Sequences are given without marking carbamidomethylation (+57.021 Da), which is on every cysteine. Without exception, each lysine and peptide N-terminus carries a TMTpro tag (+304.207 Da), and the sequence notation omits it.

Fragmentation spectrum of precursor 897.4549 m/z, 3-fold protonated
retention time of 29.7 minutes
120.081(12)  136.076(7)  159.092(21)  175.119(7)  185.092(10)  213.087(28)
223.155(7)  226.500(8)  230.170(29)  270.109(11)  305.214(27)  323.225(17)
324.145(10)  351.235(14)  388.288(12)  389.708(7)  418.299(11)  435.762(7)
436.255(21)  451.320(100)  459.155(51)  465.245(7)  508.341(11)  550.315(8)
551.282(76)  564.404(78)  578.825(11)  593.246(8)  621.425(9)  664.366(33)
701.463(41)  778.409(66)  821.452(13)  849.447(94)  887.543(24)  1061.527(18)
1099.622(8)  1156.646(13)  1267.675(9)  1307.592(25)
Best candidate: MDINAPDMDVQGPDWHLK (prob. 0.99)
Mods: only the fixed ones | Chemical formula: C106[13C]14H186N26[15N]4O35S2 | Calculated mass: 2689.3489 Da | Share of listed intensity explained: 84% | Source protein: AHNAK nucleoprotein (Ahnak, E9Q616) | Taxon: Mus musculus | Residues the ladder does not order: P6-D7, M8-D9, V10-Q11, P13-D14
Annotated peaks:
y1	451.320
y2	564.404
y3	701.463
y3 2+	351.235
y4	887.543
y6	1099.622
y6 2+	550.315
y7	1156.646
y7 2+	578.825
b1	436.255
b2	551.282
b3	664.366
b4	778.409
b5	849.447
b7	1061.527
b9	1307.592
y4-NH3 2+	435.762
y8-NH3	1267.675
a5	821.452
internal PD-CO	185.092
internal PD	213.087
internal GPD	270.109
internal WH	324.145
internal PDMD	459.155
Imm-W	159.092
intact tag	305.214

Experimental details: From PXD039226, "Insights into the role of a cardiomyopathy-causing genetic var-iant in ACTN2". This sample is of Mus musculus origin. Cleaved with trypsin. The peptides were measured on Q Exactive HF.